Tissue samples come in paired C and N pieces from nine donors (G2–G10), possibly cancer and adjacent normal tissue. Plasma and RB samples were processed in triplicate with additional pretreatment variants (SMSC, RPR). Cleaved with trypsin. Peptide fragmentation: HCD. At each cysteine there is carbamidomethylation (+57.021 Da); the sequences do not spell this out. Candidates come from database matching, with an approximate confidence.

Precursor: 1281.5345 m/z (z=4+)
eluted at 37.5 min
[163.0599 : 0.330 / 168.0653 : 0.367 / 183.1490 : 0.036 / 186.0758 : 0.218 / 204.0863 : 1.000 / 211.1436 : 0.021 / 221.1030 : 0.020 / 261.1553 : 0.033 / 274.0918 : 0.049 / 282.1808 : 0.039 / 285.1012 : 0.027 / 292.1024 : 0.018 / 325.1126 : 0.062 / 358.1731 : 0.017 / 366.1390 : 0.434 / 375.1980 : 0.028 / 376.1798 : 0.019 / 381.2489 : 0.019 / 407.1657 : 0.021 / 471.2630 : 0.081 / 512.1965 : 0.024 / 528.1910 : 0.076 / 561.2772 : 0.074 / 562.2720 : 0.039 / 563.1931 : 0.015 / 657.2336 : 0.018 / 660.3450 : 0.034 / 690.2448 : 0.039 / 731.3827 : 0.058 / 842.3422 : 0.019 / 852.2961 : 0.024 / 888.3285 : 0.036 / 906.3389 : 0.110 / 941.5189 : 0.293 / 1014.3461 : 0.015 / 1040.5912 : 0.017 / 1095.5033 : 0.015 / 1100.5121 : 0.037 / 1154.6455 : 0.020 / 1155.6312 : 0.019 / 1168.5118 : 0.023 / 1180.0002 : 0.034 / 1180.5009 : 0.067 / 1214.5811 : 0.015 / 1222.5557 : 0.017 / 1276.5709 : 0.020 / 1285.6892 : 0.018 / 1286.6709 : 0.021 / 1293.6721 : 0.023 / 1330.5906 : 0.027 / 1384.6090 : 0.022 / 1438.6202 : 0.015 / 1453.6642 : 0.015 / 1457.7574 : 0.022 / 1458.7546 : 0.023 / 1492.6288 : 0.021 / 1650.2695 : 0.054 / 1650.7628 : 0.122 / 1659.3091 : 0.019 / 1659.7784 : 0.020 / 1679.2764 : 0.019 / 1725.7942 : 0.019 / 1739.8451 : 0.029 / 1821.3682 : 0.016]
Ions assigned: no ion series assigned
Candidate: unknown